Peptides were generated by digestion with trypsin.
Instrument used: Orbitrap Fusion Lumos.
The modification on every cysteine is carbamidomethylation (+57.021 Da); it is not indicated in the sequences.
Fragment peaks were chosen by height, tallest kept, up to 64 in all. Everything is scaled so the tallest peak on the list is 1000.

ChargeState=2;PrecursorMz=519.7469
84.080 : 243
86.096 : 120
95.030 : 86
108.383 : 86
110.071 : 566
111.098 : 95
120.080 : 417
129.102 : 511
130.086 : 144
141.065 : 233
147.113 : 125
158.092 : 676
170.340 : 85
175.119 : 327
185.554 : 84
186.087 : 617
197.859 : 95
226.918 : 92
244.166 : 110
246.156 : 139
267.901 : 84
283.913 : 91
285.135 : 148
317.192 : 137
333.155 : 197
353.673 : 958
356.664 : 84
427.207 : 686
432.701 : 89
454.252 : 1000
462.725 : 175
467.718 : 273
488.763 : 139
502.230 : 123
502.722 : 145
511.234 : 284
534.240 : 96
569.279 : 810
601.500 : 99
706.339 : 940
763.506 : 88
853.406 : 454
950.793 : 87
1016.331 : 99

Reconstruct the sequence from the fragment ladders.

The 2+ precursor at m/z 519.7469 corresponds to a neutral mass of 1037.479 Da.

y ladder (C-terminus first), start = water + proton (19.018):
y1 175.119: +156.101 = R
y2 246.156: +71.037 = A
y3 317.192: +71.036 = A
y4 454.252: +137.060 = H
y5 569.279: +115.027 = D
y6 706.339: +137.060 = H
y7 853.406: +147.067 = F
From the last y ion to the intact peptide (MH+): 185.08 = a gap that fits A + N, or G + Q (order open)

b series read N-terminus first; origin at a proton (1.007):
b2 186.087: +185.080 = a gap that fits A + N, or G + Q (order open)
b3 333.155: +147.068 = F

Partial sequence: {185.080}FHDHAAR.

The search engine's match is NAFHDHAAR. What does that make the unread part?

The gap of 185.080 is NA, calculated 185.080.
Its calculated mass is 1037.479 Da, and the precursor gives 1037.479.

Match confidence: 0.99
Ion assignments:
y1 +R: 175.12
y2 +A: 246.16
y3 +A: 317.19
y4 +H: 454.25
y5 +D: 569.28
y6 +H: 706.34
y6^2+: 353.67
y7 +F: 853.41
y7^2+: 427.21
y8^2+ +A: 462.73
b2 +NA: 186.09
b3 +F: 333.16
a2: 158.09
p-NH3^2+: 511.23
int FH: 285.14
H immonium: 110.07
F immonium: 120.08